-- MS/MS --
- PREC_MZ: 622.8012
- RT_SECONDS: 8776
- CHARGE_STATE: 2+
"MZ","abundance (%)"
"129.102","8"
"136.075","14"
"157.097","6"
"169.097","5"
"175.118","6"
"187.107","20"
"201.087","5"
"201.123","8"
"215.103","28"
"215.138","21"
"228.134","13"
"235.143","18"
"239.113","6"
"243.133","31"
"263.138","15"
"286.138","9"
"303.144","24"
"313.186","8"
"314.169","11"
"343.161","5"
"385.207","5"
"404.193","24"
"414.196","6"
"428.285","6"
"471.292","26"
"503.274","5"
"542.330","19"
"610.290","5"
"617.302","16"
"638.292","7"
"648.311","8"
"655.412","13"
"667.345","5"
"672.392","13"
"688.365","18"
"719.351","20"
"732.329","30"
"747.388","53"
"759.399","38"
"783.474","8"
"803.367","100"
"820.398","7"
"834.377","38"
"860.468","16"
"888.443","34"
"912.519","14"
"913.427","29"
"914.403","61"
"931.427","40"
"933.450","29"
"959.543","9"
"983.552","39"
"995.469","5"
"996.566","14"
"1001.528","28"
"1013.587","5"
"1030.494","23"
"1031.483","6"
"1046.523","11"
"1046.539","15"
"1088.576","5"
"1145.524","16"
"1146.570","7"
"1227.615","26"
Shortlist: {"VDVQADNVTHF": "99%"}
Modifications: none
Chemical formula: C54H81N15O19
Calculated mass: 1243.5833 Da
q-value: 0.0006
Protein's organism: Schaalia odontolytica
Measured neutral mass: 1243.588 Da
Cleavage: one end was not made by the enzyme
Order not fixed by the main ion series: N7-V8, H10-F11
Ions assigned: 187.11 is a2, 215.10 is b2, 303.14 is y2, 314.17 is b3, 343.16 is internal-DVQ, 404.19 is y3, 414.20 is internal-DVQA, 617.30 is y5, 732.33 is y6, 803.37 is y7, 914.40 is y8-NH3, 931.43 is y8, 1030.49 is y9, 1145.52 is y10

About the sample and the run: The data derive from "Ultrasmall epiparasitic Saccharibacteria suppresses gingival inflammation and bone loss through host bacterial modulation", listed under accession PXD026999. The analysed material came from Schaalia odontolytica. Recorded for this sample: material: cell wall; medium: brain heart infusion (BHI) broth; time: 24 h growth; extract: mutanolysin-released cell wall proteins. Peptides were produced with trypsin as the protease. The data come from Orbitrap Fusion.